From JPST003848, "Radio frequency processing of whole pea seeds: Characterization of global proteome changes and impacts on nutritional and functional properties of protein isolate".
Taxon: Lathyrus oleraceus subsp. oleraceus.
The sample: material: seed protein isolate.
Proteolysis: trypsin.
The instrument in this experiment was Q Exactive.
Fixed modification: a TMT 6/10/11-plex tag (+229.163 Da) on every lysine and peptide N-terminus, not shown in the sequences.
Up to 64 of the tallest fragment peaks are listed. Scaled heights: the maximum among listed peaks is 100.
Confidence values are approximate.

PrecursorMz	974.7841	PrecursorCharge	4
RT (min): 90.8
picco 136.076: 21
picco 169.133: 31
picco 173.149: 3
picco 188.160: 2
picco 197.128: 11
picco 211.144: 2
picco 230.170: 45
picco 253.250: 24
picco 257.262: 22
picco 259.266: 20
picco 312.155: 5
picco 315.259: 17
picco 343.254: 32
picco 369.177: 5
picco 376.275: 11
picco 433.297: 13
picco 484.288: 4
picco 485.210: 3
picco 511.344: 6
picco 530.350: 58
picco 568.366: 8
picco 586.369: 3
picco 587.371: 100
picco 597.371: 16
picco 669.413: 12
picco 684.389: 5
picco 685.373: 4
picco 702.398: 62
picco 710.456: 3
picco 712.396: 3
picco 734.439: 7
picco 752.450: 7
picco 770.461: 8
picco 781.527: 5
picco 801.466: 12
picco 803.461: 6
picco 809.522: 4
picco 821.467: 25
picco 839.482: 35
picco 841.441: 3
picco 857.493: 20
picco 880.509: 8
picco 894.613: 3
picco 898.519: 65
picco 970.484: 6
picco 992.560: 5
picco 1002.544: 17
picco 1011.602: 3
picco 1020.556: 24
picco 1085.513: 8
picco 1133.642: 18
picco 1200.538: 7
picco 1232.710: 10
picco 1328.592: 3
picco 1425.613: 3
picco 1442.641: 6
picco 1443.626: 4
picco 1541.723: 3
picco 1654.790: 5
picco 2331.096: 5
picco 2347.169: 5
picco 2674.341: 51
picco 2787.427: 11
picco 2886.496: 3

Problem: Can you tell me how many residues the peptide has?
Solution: Residue count: 32.

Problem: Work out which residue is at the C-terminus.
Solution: Lysine, K.

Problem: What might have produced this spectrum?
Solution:
  LPAGTTSYLVNQDDEEDLRLVDLVIPVNGPGK 0.99

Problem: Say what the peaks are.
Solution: Imm-Y 136.076 | PV-28 internal 169.133 | PV internal 197.128 | IP internal 211.144 | intact tag 230.170 | a1 315.259 | b1 343.254 | y1 376.275 | y2 433.297 | RLVD internal 484.288 | b3 511.344 | y3 530.350 | b4 568.366 | y4 587.371 | b5 669.413 | y5-17 684.389 | b6-18 752.450 | b6 770.461 | b7-18 839.482 | b7 857.493 | y7-17 880.509 | a8 992.560 | b8-18 1002.544 | b8 1020.556 | b9 1133.642 | b10 1232.710 | b19 2347.169 | b22 2674.341 | b23 2787.427 | b24 2886.496